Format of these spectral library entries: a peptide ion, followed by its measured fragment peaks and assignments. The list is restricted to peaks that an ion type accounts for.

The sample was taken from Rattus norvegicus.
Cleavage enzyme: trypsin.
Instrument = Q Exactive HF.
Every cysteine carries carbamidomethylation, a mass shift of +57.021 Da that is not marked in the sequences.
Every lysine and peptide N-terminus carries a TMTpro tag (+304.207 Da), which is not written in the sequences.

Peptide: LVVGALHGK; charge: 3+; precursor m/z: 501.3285
110.071 999 Imm-H
195.088 40 HG internal
223.155 21 LH-28 internal
251.150 35 LH internal
305.214 99 whole tag
390.303 56 a1
418.298 239 b1
443.774 22 y6^2+
451.320 247 y1
489.371 27 a2
508.341 827 y2
517.367 343 b2
616.435 197 b3
645.400 780 y3
673.458 481 b4
716.499 129 a5
744.494 735 b5
758.484 91 y4
829.581 55 a6
857.578 330 b6
886.543 89 y6
966.643 24 a7
985.611 75 y7
994.639 37 b7
1084.680 22 y8
1501.971 140 precursor
Conf.: 0.99

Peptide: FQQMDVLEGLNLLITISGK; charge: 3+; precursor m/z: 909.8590
120.081 277 Imm-F
187.144 38 IT-28 internal
215.139 50 IT internal
228.134 69 LN internal
243.134 75 LE internal
285.156 48 GLN internal
300.157 127 LEG internal
305.214 111 whole tag
341.218 40 LNL internal
414.199 41 EGLN internal
451.320 310 y1
452.284 42 b1
508.342 392 y2
580.336 76 b2
595.374 576 y3
708.401 200 b3
708.458 213 y4
809.506 363 y5
839.439 145 b4
922.589 182 y6
954.467 647 b5
1025.540 53 a6
1035.674 79 y7
1053.536 999 b6
1166.620 546 b7
1295.663 370 b8
1352.684 456 b9
1465.768 127 b10
1579.810 97 b11
1674.882 59 b12-18
1692.895 773 b12
1788.956 38 b13-17
Conf.: 0.99